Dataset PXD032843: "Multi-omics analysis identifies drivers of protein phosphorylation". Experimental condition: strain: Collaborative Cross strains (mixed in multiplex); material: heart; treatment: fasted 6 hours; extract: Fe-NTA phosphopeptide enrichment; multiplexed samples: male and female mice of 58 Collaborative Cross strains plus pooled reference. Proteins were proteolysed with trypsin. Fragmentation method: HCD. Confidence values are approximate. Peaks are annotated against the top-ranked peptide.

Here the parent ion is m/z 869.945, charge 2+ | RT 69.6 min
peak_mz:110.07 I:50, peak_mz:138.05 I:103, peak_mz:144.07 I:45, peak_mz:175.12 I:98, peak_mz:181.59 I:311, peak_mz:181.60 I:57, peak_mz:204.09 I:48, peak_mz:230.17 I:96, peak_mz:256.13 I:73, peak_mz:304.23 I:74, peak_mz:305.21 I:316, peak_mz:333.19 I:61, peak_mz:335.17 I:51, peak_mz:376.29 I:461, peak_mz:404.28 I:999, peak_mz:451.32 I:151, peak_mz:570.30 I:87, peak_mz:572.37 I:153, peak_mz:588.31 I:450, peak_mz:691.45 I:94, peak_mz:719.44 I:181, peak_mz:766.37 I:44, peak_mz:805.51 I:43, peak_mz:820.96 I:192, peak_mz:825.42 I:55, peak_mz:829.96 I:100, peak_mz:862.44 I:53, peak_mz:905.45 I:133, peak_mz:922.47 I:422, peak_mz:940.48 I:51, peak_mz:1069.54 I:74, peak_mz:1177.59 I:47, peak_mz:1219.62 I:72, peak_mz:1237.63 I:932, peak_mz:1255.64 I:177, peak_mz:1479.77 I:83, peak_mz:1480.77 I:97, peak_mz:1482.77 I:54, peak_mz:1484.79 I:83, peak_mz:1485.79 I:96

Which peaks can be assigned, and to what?
ion	m/z
y1	175.12
int PSA	256.13
cleaved tag	305.21
y3	333.19
a1	376.29
b1	404.28
y6-18	570.30
b3	572.37
y6	588.31
a4	691.45
b4	719.44
precursor-98^2	820.96
y9-98	825.42
y10-98	922.47
y11-98	1069.54
y13-98	1237.63

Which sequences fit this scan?
(tmtpro)-VPAFPPAS(ph)PSAASR (confident, 98%)

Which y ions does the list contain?
y1, y3 and y6.

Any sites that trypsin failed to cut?
There are none.

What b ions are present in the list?
b1, b3 and b4.